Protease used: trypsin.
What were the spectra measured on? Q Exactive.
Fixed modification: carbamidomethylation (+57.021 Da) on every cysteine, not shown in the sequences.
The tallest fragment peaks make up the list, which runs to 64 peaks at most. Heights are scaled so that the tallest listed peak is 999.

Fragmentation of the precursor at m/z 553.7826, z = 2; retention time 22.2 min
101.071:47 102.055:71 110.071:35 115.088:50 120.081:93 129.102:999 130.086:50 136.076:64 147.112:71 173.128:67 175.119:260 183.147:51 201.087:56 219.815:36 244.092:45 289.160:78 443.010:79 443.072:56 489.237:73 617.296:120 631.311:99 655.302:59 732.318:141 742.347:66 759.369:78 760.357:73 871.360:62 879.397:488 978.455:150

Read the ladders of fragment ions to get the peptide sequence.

Precursor neutral mass is 1105.551 Da (m/z 553.7826, charge state 2+).

y ions in order from the C-terminus, measured from water plus a proton (19.018):
y1 175.119: +156.101 = R
y2 289.160: +114.041 = N
y4 489.237: +200.077 = tentatively A + E, order unknown
y5 617.296: +128.059 = Q
y6 732.318: +115.022 = D
y7 879.397: +147.079 = F
y8 978.455: +99.058 = V
Between the last y ion and the whole peptide (MH+): 128.10 = K

Sequence with mass gaps: KVFDQ<200.077>NR.

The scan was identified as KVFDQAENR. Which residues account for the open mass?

200.077 = AE (calculated 200.080)
The peptide's calculated mass is 1105.552 Da.

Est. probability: 99%
Fragment assignments: {"imm. Q": 101.071, "imm. E": 102.055, "imm. F": 120.081, "y_1": 175.119, "y_2": 289.160, "y_4": 489.237, "y_5": 617.296, "y_6": 732.318, "y_7": 879.397, "y_8": 978.455}